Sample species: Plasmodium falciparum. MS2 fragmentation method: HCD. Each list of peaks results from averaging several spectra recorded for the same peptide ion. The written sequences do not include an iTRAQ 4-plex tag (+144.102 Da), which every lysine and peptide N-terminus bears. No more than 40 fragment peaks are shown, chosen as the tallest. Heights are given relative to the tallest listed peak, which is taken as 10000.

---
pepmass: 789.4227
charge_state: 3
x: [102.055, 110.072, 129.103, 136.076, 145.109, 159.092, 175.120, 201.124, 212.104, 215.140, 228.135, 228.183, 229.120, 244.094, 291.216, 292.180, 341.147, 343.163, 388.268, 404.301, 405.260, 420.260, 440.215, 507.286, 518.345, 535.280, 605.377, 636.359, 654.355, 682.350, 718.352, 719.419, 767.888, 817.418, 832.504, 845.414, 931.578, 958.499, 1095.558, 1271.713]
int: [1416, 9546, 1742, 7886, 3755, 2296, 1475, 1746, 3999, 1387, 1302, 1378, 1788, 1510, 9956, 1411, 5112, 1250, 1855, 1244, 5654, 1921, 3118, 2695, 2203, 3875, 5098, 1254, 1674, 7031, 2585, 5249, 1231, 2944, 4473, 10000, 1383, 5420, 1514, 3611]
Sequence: FGWFYIHPNEVINSINK (confident, 99%)
Mods: only the fixed ones
Elemental formula: C108[13C]6H164N26[15N]2O27
Matched intensity: 92%
Fragment matches: 102.055 Imm-E; 110.072 Imm-H; 136.076 Imm-Y; 145.109 tag ion; 159.092 Imm-W; 201.124 internal-SI; 212.104 internal-PN; 228.135 internal-IN; 229.120 internal-EV; 244.094 internal-NE; 291.216 y1; 292.180 b1; 341.147 internal-PNE; 343.163 internal-NEV; 405.260 y2; 440.215 internal-PNEV; 507.286 a3; 518.345 y3; 535.280 b3; 605.377 y4; 636.359 y10++; 654.355 a4; 682.350 b4; 718.352 b10++; 719.419 y5; 767.888 b11++; 817.418 a5; 832.504 y6; 845.414 b5; 931.578 y7; 958.499 b6; 1095.558 b7; 1271.713 y10